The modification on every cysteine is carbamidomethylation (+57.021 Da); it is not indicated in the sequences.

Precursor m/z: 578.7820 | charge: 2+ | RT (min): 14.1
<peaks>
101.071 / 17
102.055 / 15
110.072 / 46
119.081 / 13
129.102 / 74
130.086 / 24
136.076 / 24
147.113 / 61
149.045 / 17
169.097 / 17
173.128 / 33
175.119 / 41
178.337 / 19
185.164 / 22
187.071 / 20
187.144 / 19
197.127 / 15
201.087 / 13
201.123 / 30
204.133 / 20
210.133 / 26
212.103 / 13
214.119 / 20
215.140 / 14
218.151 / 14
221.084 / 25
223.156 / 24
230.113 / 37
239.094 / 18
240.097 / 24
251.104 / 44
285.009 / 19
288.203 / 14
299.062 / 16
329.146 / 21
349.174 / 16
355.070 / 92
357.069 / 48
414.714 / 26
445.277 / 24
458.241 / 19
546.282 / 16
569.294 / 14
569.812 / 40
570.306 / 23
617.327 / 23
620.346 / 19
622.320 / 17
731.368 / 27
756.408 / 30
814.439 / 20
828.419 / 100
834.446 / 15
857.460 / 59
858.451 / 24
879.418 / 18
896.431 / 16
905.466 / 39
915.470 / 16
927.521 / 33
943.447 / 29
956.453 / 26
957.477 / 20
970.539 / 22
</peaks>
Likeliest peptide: VNDPNAEELR
Probability: 0.99
Formula: C47H77N15O19; Bonds covered: 6 of 9; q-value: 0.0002; Source protein: Chaperone protein ClpB (clpB, Q9KU18); Location: 149-158; Taxon: Vibrio cholerae; Measured neutral mass: 1155.549 Da
Identified fragments: immonium E = 102.055; y1 = 175.119; b2 = 214.119; y2 = 288.203; b3 = 329.146; y7(2+) = 414.714; y5 = 617.327; y6 = 731.368; y7 = 828.419; y8 = 943.447

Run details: organism=Vibrio cholerae O1 biovar El Tor str. N16961. The sample: strain: N16961; material: membrane fraction; fraction: gel band 10. Protein cleavage by trypsin. Instrument = Orbitrap Fusion Lumos.